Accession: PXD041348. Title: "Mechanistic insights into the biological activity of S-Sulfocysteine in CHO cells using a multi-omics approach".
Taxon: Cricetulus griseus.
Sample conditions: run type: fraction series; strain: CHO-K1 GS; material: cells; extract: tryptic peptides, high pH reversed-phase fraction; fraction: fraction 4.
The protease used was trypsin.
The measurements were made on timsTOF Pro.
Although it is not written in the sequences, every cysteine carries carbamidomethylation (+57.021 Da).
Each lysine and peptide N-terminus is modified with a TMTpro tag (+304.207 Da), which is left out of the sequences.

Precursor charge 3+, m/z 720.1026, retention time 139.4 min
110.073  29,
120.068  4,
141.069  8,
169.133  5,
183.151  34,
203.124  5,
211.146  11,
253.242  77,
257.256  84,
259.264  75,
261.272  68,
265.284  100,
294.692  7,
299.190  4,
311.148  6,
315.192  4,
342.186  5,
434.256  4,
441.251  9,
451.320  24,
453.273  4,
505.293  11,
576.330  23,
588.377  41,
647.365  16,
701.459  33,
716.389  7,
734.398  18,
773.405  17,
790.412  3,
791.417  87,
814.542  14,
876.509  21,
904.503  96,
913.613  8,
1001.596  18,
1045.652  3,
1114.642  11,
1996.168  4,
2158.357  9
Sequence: EAAASGLPLMVIIHK, probability 99%
Calculated mass: 2157.2841 Da
Precursor mass error: +0.9 ppm
Explained intensity: 48%
Cleavages seen: 13 of 14
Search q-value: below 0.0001
Neutral mass: 2157.286 Da
Matched peaks: b7 904.503 | b6 791.417 | y2 588.377 | y3 701.459 | imm(H) 110.073 | y1 451.320 | b3 576.330 | a7 876.509 | b5 734.398 | b6-18 773.405 | b4 647.365 | y4 814.542 | b2 505.293 | b9 1114.642 | PLMV internal 441.251 | y5 913.613 | y2(2+) 294.692 | b5-18 716.389 | PLM internal 342.186 | b1 434.256